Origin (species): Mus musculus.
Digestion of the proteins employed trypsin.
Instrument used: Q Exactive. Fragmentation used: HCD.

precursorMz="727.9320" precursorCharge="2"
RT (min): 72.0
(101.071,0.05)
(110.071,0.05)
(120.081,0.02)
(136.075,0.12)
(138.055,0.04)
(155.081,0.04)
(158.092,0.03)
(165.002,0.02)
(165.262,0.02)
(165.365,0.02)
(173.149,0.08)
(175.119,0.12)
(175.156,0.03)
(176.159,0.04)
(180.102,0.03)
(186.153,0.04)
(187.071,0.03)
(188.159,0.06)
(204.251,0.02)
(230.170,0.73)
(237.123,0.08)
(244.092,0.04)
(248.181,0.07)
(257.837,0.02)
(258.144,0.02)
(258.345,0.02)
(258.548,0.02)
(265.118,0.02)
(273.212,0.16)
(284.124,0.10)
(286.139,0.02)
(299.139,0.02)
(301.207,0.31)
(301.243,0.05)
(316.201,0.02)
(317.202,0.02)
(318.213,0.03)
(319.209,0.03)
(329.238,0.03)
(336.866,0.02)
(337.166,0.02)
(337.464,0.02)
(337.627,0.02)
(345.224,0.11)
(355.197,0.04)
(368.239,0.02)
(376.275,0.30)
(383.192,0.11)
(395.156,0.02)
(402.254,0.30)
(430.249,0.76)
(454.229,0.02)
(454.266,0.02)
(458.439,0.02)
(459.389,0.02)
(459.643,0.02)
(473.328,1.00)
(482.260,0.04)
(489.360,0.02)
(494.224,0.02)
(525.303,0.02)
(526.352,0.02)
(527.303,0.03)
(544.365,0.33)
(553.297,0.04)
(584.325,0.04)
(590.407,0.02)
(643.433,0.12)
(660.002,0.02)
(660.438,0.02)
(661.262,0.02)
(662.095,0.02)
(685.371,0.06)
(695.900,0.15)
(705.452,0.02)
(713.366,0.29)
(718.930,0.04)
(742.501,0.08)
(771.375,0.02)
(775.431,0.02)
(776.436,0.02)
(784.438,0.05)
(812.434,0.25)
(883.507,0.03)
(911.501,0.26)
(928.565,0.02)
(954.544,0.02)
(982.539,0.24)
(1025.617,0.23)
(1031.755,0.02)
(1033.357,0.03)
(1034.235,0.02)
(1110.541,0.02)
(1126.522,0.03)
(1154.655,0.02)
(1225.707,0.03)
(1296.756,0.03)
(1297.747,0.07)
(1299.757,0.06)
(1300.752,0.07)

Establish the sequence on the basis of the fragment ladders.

The uncharged mass of the precursor at m/z 727.9320 (2+) is 1453.849 Da.

y series, C-terminal end first, starting from the mass of water plus a proton (19.018):
y1 376.275: +357.257 = K(+229.16)
y2 473.328: +97.053 = P
y3 544.365: +71.037 = A
y4 643.433: +99.068 = V
y5 742.501: +99.068 = V
y ion 928.565: +186.064 = a gap that fits W, or A + D, or E + G (order open)
y ion 1025.617: +97.052 = P
y ion 1154.655: +129.038 = E
The whole peptide (MH+) lies 300.20 above the last y ion, matching A with the terminal +229.16

b ladder, starting at 1.007 for a proton, read from the N-terminus:
b1 301.207: +300.200 = A with the terminal +229.16
b2 430.249: +129.042 = E
b3 527.303: +97.054 = P
b4 584.325: +57.022 = G
b5 713.366: +129.041 = E
b6 812.434: +99.068 = V
b7 911.501: +99.067 = V
b8 982.539: +71.038 = A
Delta mass, final b ion to full peptide (MH+ minus water): 454.31 = a gap that fits K(+229.16) + P (order open)

(+229.16)-AEPGEVVAPK(+229.16), calculated mass 1453.855 Da, is the peptide that was matched.

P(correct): 99%
Assigned peaks:
- 473.33: y2
- 430.25: b2
- 230.17: cleaved tag
- 544.37: y3
- 301.21: b1
- 376.28: y1
- 402.25: a2
- 713.37: b5
- 911.50: b7
- 812.43: b6
- 982.54: b8
- 1025.62: y8
- 273.21: a1
- 643.43: y4
- 383.19: int. PGEV
- 284.12: int. EPG
- 742.50: y5
- 685.37: a5
- 784.44: a6
- 718.93: precursor-H2O++
- 482.26: int. PGEVV
- 155.08: int. PG
- 584.33: b4
- 553.30: int. PGEVVA
- 187.07: int. GE
- 883.51: a7
- 527.30: b3
- 526.35: y3-H2O
- 1154.66: y9
- 928.57: y7
- 954.54: a8
- 286.14: int. GEV